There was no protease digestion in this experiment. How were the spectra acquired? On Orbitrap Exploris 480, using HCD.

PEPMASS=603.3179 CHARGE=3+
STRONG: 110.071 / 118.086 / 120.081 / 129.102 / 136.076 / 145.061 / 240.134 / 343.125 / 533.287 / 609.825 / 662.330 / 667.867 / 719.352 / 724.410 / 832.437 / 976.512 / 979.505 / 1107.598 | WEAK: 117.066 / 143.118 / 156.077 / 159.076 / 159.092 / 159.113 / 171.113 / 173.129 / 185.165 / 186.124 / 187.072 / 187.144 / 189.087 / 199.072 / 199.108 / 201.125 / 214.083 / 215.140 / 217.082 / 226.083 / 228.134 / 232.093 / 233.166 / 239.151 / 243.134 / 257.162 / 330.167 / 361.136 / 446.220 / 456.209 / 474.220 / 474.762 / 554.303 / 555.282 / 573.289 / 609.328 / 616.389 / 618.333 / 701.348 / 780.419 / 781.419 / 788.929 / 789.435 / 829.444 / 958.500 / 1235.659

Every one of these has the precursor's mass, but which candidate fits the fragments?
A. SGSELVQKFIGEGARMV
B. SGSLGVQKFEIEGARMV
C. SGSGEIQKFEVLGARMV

A.

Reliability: 99%
Assignments:
118.086,y1
533.287,y5
662.330,y6
719.352,y7
832.437,y8
979.505,y9
1107.598,y10
554.303,y10(2+)
1235.659,y11
618.333,y11(2+)
667.867,y12(2+)
724.410,y13(2+)
788.929,y14(2+)
145.061,b2
232.093,b3
361.136,b4
474.220,b5
573.289,b6
701.348,b7
829.444,b8
976.512,b9
780.419,b15(2+)
609.328,y11-H2O(2+)
609.825,y11-NH3(2+)
214.083,b3-H2O
343.125,b4-H2O
456.209,b5-H2O
555.282,b6-H2O
958.500,b9-H2O
117.066,a2
143.118,internal IG-CO
159.076,internal GE-CO
171.113,internal IG
187.072,internal GE
189.087,internal SE-CO
199.072,internal SE-H2O
215.140,internal EL-CO
217.082,internal SE
228.134,internal VQ
243.134,internal EL
257.162,internal QK
330.167,internal SEL
120.081,imm(F)
789.435,y14(2+) isotope